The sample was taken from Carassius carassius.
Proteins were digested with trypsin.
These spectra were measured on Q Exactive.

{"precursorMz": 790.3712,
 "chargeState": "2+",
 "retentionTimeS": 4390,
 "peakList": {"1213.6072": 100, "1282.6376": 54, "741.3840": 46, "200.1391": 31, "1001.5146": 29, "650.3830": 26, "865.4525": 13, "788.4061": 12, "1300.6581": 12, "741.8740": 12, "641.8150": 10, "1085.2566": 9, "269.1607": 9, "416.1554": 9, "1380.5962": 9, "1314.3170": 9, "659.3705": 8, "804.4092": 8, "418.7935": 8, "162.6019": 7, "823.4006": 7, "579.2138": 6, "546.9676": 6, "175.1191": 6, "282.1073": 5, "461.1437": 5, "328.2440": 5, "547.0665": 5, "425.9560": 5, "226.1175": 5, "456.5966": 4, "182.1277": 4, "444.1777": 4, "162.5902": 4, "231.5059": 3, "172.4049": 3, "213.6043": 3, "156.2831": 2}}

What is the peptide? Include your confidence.
- AKS(ph)PDNVEEELLR	very strong, 99%

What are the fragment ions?
| m/z | ion |
|---|---|
| 175.1191 | y1 |
| 182.1277 | b2-H2O |
| 200.1391 | b2 |
| 269.1607 | b3-H3PO4 |
| 579.2138 | b5 |
| 641.8150 | y11-H3PO4(2+) |
| 659.3705 | y5 |
| 741.3840 | parent-H3PO4(2+) |
| 788.4061 | y6 |
| 823.4006 | b8-H3PO4 |
| 1001.5146 | y8 |
| 1213.6072 | y10 |
| 1282.6376 | y11-H3PO4 |
| 1380.5962 | y11 |

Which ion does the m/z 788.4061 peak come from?
At m/z 788.4061 the ion is y6, which denotes the last 6 residues (EEELLR), charge 1+.

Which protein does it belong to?
Uncharacterized protein LOC113057257 isoform X1 (LOC113057257, A0A6P6L712, Carassius auratus), residues 910 to 922.

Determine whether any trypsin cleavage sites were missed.
Count: 1. Location: after K2.